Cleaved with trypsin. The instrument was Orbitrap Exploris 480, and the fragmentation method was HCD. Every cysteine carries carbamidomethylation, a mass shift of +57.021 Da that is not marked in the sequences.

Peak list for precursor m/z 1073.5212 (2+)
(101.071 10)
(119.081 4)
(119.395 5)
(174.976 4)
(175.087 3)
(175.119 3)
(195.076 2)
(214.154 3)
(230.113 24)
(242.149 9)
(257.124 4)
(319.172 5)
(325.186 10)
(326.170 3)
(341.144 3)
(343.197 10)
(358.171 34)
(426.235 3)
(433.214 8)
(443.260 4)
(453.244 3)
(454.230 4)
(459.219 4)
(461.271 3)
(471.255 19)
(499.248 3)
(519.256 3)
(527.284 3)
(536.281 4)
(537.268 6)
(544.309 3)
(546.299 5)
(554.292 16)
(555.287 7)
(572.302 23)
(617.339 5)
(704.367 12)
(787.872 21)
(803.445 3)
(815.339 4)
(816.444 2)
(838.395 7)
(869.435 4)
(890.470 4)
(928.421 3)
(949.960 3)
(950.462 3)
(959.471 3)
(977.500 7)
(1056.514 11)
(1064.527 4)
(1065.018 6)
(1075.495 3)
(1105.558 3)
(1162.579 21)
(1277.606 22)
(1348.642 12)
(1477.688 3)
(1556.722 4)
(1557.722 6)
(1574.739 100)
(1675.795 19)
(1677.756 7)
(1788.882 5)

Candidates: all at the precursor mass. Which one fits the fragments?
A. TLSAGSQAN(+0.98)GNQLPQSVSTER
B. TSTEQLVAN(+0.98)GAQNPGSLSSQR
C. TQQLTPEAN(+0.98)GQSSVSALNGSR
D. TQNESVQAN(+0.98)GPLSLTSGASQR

Best fit: C
Matched b and y ions: 1 for A, 3 for B, 23 for C and 2 for D.

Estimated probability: 0.99
Identified fragments:
175.119: y1
319.172: y3
433.214: y4
546.299: y5
617.339: y6
704.367: y7
890.470: y9
977.500: y10
1105.558: y11
1162.579: y12
1277.606: y13
1348.642: y14
1477.688: y15
1574.739: y16
787.872: y16^2
1675.795: y17
838.395: y17^2
1788.882: y18
230.113: b2
358.171: b3
471.255: b4
572.302: b5
869.435: b8
1556.722: y16-H2O
1557.722: y16-NH3
949.960: y19-H2O^2
950.462: y19-NH3^2
341.144: b3-NH3
453.244: b4-H2O
454.230: b4-NH3
554.292: b5-H2O
443.260: a4
544.309: a5
214.154: int QL-CO
242.149: int QL
257.124: int QQ
325.186: int QLT-H2O
343.197: int QLT
101.071: immonium Q